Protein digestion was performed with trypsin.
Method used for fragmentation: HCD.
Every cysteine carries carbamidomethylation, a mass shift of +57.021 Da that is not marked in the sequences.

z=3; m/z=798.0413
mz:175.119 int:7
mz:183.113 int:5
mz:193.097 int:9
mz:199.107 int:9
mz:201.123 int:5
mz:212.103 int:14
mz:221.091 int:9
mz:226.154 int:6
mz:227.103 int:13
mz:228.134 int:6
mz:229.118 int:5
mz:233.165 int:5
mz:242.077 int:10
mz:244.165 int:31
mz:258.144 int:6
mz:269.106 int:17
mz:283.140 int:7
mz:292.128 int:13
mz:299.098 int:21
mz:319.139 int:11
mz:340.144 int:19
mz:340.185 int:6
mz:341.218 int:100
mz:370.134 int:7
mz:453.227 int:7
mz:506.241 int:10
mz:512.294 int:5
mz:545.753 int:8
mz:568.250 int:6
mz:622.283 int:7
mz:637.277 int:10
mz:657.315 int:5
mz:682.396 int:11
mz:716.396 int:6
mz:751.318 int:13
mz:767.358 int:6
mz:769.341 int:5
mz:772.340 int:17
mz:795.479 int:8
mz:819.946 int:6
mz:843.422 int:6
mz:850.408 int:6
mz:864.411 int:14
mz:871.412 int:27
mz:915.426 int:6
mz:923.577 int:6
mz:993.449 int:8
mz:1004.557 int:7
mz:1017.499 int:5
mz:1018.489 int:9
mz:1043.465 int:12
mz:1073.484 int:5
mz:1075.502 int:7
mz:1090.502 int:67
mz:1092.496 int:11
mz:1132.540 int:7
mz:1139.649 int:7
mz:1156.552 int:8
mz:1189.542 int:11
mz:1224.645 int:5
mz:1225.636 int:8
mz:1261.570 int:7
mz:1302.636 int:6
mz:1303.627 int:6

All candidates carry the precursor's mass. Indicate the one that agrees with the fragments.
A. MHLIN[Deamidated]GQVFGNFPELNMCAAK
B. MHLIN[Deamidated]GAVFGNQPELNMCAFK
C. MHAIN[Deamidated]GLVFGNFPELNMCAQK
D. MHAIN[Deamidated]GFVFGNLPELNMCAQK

Option D.

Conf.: very strong
Fragment annotation:
258.144 → y2-NH3
269.106 → b2
319.139 → y5^2
340.144 → b3
340.185 → internal-LPE
453.227 → b4
506.241 → y4
545.753 → y9^2
568.250 → b5
637.277 → y5
751.318 → y6
772.340 → b7
843.422 → a8
864.411 → y7
871.412 → b8
993.449 → y8
1018.489 → b9
1073.484 → y9-NH3
1075.502 → b10
1090.502 → y9
1189.542 → b11
1302.636 → b12